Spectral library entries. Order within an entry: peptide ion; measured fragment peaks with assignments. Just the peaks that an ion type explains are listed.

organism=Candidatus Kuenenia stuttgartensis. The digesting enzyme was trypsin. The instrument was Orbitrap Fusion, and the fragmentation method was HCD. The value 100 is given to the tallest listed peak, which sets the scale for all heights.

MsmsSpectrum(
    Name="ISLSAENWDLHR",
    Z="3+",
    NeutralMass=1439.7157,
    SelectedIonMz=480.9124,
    peaks=[
    (159.093,17,"imm(W)"),
    (173.129,100,"a2"),
    (175.120,46,"y1"),
    (183.114,13,"b2-18"),
    (201.125,53,"b2"),
    (288.121,10,"int(SAE)"),
    (312.180,24,"y2"),
    (425.264,45,"y3"),
    (476.228,10,"y7-18^2+"),
    (540.292,51,"y4"),
    (555.754,11,"y9-17^2+"),
    (564.268,23,"y9^2+"),
    (726.372,42,"y5"),
    (823.389,9,"y6-17"),
    (840.416,60,"y6"),
    (951.447,9,"y7-18"),
    (969.459,41,"y7"),
    (1040.496,32,"y8"),
    (1127.529,62,"y9")
]
)
Confidence in the match: very strong

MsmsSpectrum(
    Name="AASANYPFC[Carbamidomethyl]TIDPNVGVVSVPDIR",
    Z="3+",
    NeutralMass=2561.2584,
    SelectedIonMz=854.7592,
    peaks=[
    (159.077,3,"int(AS)"),
    (175.120,6,"y1"),
    (212.104,28,"b3-18"),
    (229.120,5,"int(ID)"),
    (230.115,4,"b3"),
    (245.130,4,"int(PF)"),
    (273.121,5,"int(SAN)"),
    (283.141,4,"b4-18"),
    (288.205,73,"y2"),
    (311.173,9,"int(PNV)"),
    (327.132,8,"int(DPN)"),
    (368.195,6,"int(PNVG)"),
    (398.169,9,"b5-17"),
    (405.161,11,"int(PFC[Carbamidomethyl])"),
    (415.196,7,"b5"),
    (426.201,5,"int(DPNV)"),
    (467.264,4,"int(PNVGV)"),
    (483.259,8,"y4-17"),
    (490.198,9,"int(C[Carbamidomethyl]TID)"),
    (500.285,38,"y4"),
    (506.209,6,"int(PFC[Carbamidomethyl]T)"),
    (550.265,4,"a6"),
    (560.250,9,"b6-18"),
    (561.233,13,"b6-17"),
    (578.260,25,"b6"),
    (599.355,14,"y5"),
    (619.293,5,"int(PFC[Carbamidomethyl]TI)"),
    (626.359,5,"y12^2+"),
    (686.387,57,"y6"),
    (734.322,44,"int(PFC[Carbamidomethyl]TID)"),
    (785.456,76,"y7"),
    (884.525,16,"y8"),
    (941.547,100,"y9"),
    (982.415,4,"b9"),
    (1040.615,10,"y10"),
    (1154.658,4,"y11"),
    (1251.712,23,"y12"),
    (1311.574,9,"b12"),
    (1366.738,7,"y13")
]
)
Confidence in the match: very strong

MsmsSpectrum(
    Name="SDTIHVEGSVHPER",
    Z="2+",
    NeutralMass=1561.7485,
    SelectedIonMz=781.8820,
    peaks=[
    (175.120,12,"y1"),
    (237.136,16,"int(HV)"),
    (286.105,10,"b3-18"),
    (304.115,28,"b3"),
    (401.216,40,"y3"),
    (526.265,21,"a5"),
    (538.276,16,"y4"),
    (554.260,47,"b5"),
    (573.789,75,"y10^2+"),
    (625.333,7,"a6"),
    (630.331,9,"y11^2+"),
    (653.328,31,"b6"),
    (680.855,19,"y12^2+"),
    (772.879,13,"prec-18^2+"),
    (910.442,100,"y8"),
    (1007.482,8,"b10-18"),
    (1009.511,90,"y9"),
    (1146.570,61,"y10"),
    (1162.555,15,"b11")
]
)
Confidence in the match: very strong